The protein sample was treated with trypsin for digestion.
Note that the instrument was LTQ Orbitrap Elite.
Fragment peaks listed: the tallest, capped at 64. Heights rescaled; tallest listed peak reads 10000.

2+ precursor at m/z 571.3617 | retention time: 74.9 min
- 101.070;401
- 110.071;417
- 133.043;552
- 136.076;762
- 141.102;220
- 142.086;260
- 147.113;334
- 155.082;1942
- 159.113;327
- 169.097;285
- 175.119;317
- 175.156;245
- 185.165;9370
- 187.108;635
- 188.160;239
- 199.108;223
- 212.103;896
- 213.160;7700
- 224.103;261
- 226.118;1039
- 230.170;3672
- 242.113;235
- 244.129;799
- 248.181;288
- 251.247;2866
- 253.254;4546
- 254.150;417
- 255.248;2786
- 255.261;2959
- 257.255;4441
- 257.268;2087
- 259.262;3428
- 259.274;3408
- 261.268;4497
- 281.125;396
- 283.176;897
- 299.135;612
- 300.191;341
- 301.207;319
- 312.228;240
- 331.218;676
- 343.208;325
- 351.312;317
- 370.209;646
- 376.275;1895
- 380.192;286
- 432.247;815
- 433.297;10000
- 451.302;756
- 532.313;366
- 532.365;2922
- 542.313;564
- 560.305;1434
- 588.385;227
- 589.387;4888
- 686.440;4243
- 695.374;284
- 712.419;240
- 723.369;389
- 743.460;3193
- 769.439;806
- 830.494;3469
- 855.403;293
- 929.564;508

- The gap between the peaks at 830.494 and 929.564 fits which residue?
  The gap equals 99.070 and corresponds to valine (V), which has a residue mass of 99.068.

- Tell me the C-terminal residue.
  Lysine [K].

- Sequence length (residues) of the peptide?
  Length: 10 residues.

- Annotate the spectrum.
  y1 +K[TMT6plex] (376.275), y2 +G (433.297), y3 +V (532.365), y4 +G (589.387), y5 +P (686.440), y6 +G (743.460), y7 +S (830.494), y8 +V (929.564), b2 +VL (213.160), b3 +V (312.228), a2 (185.165), internal-GP (155.082), internal-VS-CO (159.113), internal-VS-H2O (169.097), internal-VS (187.108), internal-GPG (212.103), internal-SGP-H2O (224.103), internal-VSG-H2O (226.118), internal-SGP (242.113), internal-VSG (244.129), internal-PGV (254.150), internal-SGPG (299.135), internal-LVS (300.191), intact tag (230.170)

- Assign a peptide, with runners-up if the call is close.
  VLVSGPGVGK[TMT6plex]
How sure: 0.99
Other contenders: none

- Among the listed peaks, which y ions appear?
  y1, y2, y3, y4, y5, y6, y7 and y8.

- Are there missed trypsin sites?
  Missed sites: 0.

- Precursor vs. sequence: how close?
  theoretical_mz=571.3608; error=+1.7 ppm.

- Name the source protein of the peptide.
  Calponin-homology (CH) domain-containing protein (MGAL_10B092334B, A0A8B6CEG0), residues 1680 to 1689.